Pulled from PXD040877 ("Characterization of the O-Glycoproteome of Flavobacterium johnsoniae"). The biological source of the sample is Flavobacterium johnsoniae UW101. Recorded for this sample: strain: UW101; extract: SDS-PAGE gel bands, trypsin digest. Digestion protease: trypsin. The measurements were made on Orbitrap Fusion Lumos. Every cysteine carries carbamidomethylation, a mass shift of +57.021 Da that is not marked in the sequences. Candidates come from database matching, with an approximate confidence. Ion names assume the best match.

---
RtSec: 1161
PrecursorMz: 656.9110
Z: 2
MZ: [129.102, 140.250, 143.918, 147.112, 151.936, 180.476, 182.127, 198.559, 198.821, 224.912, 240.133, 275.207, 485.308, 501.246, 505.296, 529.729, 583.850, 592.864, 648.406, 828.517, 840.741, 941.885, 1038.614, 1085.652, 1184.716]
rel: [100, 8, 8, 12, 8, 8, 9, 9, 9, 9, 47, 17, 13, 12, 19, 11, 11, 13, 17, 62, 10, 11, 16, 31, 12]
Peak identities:
129.102	y1-H2O
147.112	y1
275.207	y2
485.308	b4
505.296	y4
592.864	y10^2
828.517	y7
1038.614	b9
1085.652	y9
1184.716	y10
Top hit: KVEKPIITEKK
Match probability: 0.99
Theoretical neutral mass: 1311.8126 Da | Intensity explained: 61% | Backbone bonds with an ion: 6 of 10 | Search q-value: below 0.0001 | Protein match: Translation initiation factor IF-2 (infB, A5FJF9) | Residues: 170-180 | Observed mass: 1311.807 Da | Residues whose order the peaks leave open: E3-K4, P5-I7, T8-E9